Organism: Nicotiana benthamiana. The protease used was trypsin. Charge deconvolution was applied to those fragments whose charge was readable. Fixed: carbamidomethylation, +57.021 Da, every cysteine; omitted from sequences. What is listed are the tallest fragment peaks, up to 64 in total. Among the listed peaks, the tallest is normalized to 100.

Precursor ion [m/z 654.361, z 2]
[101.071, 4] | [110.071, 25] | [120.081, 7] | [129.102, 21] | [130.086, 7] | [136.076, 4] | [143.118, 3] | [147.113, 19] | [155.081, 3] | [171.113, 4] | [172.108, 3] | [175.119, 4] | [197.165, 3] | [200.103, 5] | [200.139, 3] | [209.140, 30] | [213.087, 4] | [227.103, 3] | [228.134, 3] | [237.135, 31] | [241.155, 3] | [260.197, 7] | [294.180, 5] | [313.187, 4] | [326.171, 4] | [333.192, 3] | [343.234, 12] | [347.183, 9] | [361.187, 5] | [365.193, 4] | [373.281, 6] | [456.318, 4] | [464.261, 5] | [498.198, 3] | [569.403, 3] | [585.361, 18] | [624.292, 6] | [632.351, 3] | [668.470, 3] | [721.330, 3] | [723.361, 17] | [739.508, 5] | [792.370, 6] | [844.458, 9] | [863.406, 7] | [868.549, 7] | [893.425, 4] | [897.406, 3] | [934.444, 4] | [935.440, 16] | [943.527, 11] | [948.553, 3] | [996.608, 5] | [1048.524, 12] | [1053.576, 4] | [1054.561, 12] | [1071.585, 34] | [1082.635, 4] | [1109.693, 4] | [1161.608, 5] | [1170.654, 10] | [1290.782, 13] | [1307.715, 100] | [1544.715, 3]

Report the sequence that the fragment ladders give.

The neutral mass calculated from the precursor m/z 654.361 and charge 2+ is 1306.707 Da.

y series, C-terminal residue first, counted from water plus a proton (19.018):
y1 147.113: +128.095 = K
y2 260.197: +113.084 = L/I
y3 373.281: +113.084 = L/I
y5 585.361: +212.080 = a gap (could be D + P, in either order)
y7 844.458: +259.097 = a gap (could be C(+57.02) + V, or M + Q, in either order)
y8 943.527: +99.069 = V
y9 1071.585: +128.058 = Q
y10 1170.654: +99.069 = V
What is left from the last y ion to MH+: 137.06 = H

Beginning at a proton (1.007), read the b ions from the N-terminus:
b2 237.135: +236.128 = a gap (could be H + V, in either order)
b3 365.193: +128.058 = Q
b4 464.261: +99.068 = V
b5 624.292: +160.031 = C(+57.02)
b6 723.361: +99.069 = V
b8 935.440: +212.079 = a gap (could be D + P, in either order)
b9 1048.524: +113.084 = L/I
b10 1161.608: +113.084 = L/I
Whole peptide (MH+, less water) minus the last b ion: 128.10 = K

Combined: HVQVCV[212.079 Da]LLK. These steps give only the mass of each gap. L = Leu or Ile.

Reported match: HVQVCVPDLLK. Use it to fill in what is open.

Gap 212.079 -> PD (212.080)
The peptide's calculated mass is 1306.707 Da.

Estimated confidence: secure
Fragment ions: 1307.715 parent; 1071.585 y9; 237.135 b2; 209.140 a2; 110.071 immonium H; 129.102 y1-18; 147.113 y1; 585.361 y5; 723.361 b6; 935.440 b8; 1048.524 b9; 1054.561 y9-17; 943.527 y8; 1170.654 y10; 347.183 b3-18; 844.458 y7; 130.086 y1-17; 260.197 y2; 624.292 b5; 373.281 y3; 1161.608 b10; 464.261 b4; 213.087 int. PD; 326.171 int. PDL; 101.071 immonium Q; 365.193 b3; 1053.576 y9-18; 200.139 int. VQ-28; 228.134 int. VQ